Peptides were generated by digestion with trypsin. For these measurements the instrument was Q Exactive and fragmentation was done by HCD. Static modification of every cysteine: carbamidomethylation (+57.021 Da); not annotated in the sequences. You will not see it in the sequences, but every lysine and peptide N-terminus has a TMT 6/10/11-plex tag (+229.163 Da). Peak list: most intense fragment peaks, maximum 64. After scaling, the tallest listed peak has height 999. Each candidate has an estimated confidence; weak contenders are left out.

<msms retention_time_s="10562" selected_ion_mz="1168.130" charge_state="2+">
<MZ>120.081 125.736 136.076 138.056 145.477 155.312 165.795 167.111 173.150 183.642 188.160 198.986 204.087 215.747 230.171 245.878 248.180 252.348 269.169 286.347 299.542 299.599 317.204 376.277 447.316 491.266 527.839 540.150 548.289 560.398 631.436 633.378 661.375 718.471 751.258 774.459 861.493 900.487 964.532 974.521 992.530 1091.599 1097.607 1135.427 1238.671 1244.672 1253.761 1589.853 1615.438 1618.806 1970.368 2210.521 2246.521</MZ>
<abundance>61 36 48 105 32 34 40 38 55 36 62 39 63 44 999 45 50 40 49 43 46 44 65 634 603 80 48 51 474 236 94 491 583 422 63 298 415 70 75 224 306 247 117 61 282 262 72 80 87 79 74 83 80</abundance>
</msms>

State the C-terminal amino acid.
Lysine, K.

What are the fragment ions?
230.171 = tag ion; 376.277 = y1; 447.316 = y2; 661.375 = b5; 633.378 = a5; 548.289 = b4; 718.471 = y5; 861.493 = b7; 992.530 = b8; 774.459 = b6; 1238.671 = b10; 1244.672 = y9; 1091.599 = b9; 560.398 = y3; 974.521 = b8-H2O; 1097.607 = y8; 631.436 = y4; 491.266 = b3; 964.532 = a8; 317.204 = b1; 120.081 = F immonium; 136.076 = Y immonium

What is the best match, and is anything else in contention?
SSSGILSMVFYTDSAIAK (near certain, 99%)

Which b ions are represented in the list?
b1, b3, b4, b5, b6, b7, b8, b9 and b10.